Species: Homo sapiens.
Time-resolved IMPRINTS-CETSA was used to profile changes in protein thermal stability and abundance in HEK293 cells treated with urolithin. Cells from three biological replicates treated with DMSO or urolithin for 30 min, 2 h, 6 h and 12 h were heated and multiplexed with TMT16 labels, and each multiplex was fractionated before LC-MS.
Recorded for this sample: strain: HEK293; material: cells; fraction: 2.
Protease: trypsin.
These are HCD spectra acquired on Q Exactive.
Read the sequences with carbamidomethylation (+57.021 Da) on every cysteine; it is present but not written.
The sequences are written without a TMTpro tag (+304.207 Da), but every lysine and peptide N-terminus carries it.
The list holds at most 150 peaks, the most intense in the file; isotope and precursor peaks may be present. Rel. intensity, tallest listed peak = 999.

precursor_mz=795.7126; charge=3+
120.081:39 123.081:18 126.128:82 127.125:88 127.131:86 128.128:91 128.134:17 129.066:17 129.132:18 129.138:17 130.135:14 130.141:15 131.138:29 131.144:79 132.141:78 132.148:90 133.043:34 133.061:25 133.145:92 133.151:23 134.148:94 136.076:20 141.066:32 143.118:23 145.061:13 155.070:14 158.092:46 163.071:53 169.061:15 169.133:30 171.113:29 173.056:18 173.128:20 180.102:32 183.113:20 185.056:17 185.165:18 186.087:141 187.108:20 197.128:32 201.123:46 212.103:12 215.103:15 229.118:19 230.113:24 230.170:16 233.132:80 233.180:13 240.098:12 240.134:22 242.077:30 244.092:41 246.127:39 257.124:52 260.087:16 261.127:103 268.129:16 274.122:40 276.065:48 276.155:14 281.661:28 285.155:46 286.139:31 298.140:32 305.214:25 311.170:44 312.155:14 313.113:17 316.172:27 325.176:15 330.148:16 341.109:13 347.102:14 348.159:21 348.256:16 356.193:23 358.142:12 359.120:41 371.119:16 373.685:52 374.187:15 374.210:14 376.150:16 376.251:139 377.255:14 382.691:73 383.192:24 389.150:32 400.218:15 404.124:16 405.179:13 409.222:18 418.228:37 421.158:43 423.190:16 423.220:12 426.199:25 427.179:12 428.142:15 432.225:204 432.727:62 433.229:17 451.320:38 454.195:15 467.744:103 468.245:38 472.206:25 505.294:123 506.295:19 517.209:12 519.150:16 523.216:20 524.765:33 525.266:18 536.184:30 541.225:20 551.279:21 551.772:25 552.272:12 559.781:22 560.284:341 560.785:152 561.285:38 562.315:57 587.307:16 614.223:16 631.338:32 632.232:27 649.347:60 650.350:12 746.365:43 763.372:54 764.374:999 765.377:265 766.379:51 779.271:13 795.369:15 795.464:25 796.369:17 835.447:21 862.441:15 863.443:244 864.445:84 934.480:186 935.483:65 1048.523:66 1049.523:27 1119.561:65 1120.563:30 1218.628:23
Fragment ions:
m/z 163.071: y2 +SG
m/z 276.155: y3 +L
m/z 423.190: y4 +M[+15.9949]
m/z 376.251: b1 +A
m/z 505.294: b2 +E
m/z 562.315: b3 +G
m/z 649.347: b4 +S
m/z 764.374: b5 +D
m/z 863.443: b6 +V
m/z 934.480: b7 +A
m/z 1048.523: b8 +N
m/z 1119.561: b9 +A
m/z 1218.628: b10 +V
m/z 145.061: y2-H2O
m/z 405.179: y4-H2O
m/z 631.338: b4-H2O
m/z 746.365: b5-H2O
m/z 348.256: a1
m/z 835.447: a6
m/z 129.066: internal-GA
m/z 143.118: internal-VA-CO
m/z 158.092: internal-AN-CO
m/z 171.113: internal-VA
m/z 173.056: internal-DG
m/z 173.128: internal-LS-CO
m/z 183.113: internal-LS-H2O
m/z 186.087: internal-AN
m/z 187.108: internal-DV-CO
m/z 201.123: internal-LS
m/z 215.103: internal-DV
m/z 229.118: internal-LD
m/z 233.132: internal-IM[+15.9949]-CO
m/z 242.077: internal-GSD-H2O
m/z 244.092: internal-DGA
m/z 246.127: internal-CI-CO
m/z 257.124: internal-ANA
m/z 260.087: internal-GSD
m/z 261.127: internal-IM[+15.9949]
m/z 274.122: internal-CI
m/z 276.065: internal-DC
m/z 285.155: internal-VAN
m/z 286.139: internal-DVA
m/z 330.148: internal-M[+15.9949]LS-H2O
m/z 347.102: internal-ADC
m/z 348.159: internal-M[+15.9949]LS
m/z 356.193: internal-VANA
m/z 359.120: internal-DGAD
m/z 374.210: internal-IM[+15.9949]L
m/z 389.150: internal-DCI
m/z 404.124: internal-GADC
m/z 421.158: internal-CIM[+15.9949]
m/z 536.184: internal-DCIM[+15.9949]
m/z 133.043: imm. C(cam)
m/z 305.214: whole tag
m/z 126.128: tag reporter
m/z 127.125: tag reporter
m/z 127.131: tag reporter
m/z 128.128: tag reporter
m/z 128.134: tag reporter
m/z 129.132: tag reporter
m/z 129.138: tag reporter
m/z 130.135: tag reporter
m/z 130.141: tag reporter
m/z 131.138: tag reporter
m/z 131.144: tag reporter
m/z 132.141: tag reporter
m/z 132.148: tag reporter
m/z 133.145: tag reporter
m/z 133.151: tag reporter
m/z 134.148: tag reporter
m/z 377.255: b1 isotope
m/z 506.295: b2 isotope
m/z 650.350: b4 isotope
m/z 765.377: b5 isotope
m/z 766.379: b5 2nd isotope
m/z 864.445: b6 isotope
m/z 935.483: b7 isotope
m/z 1049.523: b8 isotope
m/z 1120.563: b9 isotope
Candidate: AEGSDVANAVLDGADCIM[+15.9949]LSG
Estimated confidence: high
Could also be: -
Formula: C91[13C]7H162N24[15N]2O38S2 | Calculated monoisotopic mass: 2384.1160 Da | Neutral mass: 2384.116 Da